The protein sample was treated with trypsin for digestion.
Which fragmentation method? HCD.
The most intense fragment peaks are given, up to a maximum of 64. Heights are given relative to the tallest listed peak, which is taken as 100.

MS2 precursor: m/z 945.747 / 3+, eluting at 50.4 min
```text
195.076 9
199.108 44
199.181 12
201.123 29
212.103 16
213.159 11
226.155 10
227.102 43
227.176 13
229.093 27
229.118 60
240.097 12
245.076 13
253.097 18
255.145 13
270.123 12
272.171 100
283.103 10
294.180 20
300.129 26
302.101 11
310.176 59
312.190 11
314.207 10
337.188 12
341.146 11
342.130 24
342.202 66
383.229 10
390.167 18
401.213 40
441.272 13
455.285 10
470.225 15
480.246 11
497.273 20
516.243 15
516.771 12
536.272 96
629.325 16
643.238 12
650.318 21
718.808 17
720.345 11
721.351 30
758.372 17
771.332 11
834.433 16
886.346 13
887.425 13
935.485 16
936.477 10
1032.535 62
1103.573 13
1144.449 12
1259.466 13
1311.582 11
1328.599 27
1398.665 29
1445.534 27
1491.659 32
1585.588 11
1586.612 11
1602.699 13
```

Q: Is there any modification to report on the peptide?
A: Negative.

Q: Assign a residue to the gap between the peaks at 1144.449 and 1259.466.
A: That is a gap of 115.017, so it matches aspartate (D) (residue mass 115.027).

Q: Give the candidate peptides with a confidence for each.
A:
#1 KPEDWDDEEDGEWTAPTIANPEYK (0.99)

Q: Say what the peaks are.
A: y4 536.272, y9 1032.535, y2 310.176, b4-NH3 2+ 227.102, y6 721.351, b12 1445.534, int. PED 342.130, y5 650.318, int. PTIAN 497.273, int. PTI-H2O 294.180, int. PEY 390.167, y8 935.485, y7 834.433, b4 470.225, y10 1103.573, b10 1259.466, b3-H2O 337.188, y9 2+ 516.771, int. PEDWD 643.238, b9 1144.449, int. NPE 341.146, b6 771.332, int. PTI 312.190, int. APTI 383.229, b2 226.155

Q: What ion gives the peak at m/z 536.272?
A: Peak m/z 536.272 -> y4: the last 4 residues (PEYK), charge 1+.

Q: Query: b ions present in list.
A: b2, b4, b6, b9, b10 and b12.